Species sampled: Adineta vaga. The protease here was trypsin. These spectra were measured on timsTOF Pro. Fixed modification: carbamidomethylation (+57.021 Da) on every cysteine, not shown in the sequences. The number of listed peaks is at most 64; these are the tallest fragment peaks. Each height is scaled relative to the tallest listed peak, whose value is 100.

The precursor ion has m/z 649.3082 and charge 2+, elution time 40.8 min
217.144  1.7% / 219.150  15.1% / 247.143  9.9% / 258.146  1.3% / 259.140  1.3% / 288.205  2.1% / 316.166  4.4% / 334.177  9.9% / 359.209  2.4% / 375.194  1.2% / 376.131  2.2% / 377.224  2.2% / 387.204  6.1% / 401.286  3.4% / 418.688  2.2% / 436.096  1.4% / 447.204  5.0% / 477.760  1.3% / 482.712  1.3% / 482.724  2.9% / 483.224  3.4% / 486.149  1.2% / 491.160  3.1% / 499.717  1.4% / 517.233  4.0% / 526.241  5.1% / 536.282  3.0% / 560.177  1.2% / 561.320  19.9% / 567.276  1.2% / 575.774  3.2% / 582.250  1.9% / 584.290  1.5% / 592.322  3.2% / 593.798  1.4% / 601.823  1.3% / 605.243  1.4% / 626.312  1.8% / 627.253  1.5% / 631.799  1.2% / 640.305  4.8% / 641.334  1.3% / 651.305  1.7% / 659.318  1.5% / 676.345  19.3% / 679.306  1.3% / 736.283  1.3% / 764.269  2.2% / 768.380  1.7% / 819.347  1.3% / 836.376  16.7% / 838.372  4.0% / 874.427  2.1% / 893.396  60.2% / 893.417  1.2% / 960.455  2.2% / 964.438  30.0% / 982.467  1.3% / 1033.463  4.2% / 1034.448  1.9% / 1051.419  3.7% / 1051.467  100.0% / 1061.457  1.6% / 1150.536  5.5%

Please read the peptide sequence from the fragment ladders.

Precursor neutral mass is 1296.602 Da (m/z 649.3082, charge state 2+).

Starting from water plus a proton (19.018), the y series reads from the C-terminus:
y2 288.205: +269.187 = a gap (could be L/I + R, in either order)
y3 401.286: +113.081 = L/I
y4 561.320: +160.034 = C(+57.02)
y5 676.345: +115.025 = D
y6 836.376: +160.031 = C(+57.02)
y7 893.396: +57.020 = G
y8 964.438: +71.042 = A
y9 1051.467: +87.029 = S
y10 1150.536: +99.069 = V
MH+ minus the last y ion: 147.07 = F

b series from the N-terminal end, starting value H+ (1.007):
b2 247.143: +246.136 = a gap (could be F + V, in either order)
b3 334.177: +87.034 = S

Partial sequence: FVSAGCDCL{269.187}. Mass does not tell L from I, so L stands for either.

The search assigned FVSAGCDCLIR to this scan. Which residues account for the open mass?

Gap 269.187 -> IR (269.185)
The whole peptide comes to 1296.595 Da, against 1296.602 measured.

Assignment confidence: 99%
Annotation: 1051.467 -> y9, 893.396 -> y7, 964.438 -> y8, 561.320 -> y4, 676.345 -> y5, 836.376 -> y6, 219.150 -> a2, 334.177 -> b3, 247.143 -> b2, 387.204 -> b4-H2O, 1150.536 -> y10, 526.241 -> y9++, 447.204 -> y7++, 640.305 -> p-H2O++, 316.166 -> b3-H2O, 1033.463 -> y9-H2O, 517.233 -> y9-H2O++, 401.286 -> y3, 483.224 -> y8++ 13C, 575.774 -> y10++, 482.724 -> y8++, 418.688 -> y6++, 376.131 -> internal SAGC, 288.205 -> y2, 1034.448 -> y9-NH3, 659.318 -> y5-NH3, 436.096 -> internal CDC, 258.146 -> internal VSA, 819.347 -> y6-NH3